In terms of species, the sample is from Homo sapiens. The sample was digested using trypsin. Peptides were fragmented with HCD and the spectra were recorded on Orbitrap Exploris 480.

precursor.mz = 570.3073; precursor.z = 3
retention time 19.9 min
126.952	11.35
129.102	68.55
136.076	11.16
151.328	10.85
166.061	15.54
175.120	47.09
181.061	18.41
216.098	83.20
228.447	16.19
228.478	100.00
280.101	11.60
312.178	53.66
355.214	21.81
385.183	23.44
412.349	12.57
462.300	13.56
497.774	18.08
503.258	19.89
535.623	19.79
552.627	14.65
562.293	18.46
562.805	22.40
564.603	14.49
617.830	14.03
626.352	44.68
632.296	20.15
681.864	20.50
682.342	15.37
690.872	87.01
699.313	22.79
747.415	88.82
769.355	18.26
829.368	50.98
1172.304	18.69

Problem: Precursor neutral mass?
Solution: By the relation M = (m/z − 1.00728) × 3, M is 1707.900 Da.

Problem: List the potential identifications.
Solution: SQIEKEGVEHQLRR
Conf.: confident
Also possible: none in contention

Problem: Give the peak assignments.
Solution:
mz,ion
747.415,y12^2
690.872,y11^2
216.098,b2
175.120,y1
626.352,y10^2
355.214,y5^2
681.864,y11-H2O^2
497.774,y8^2
617.830,y10-NH3^2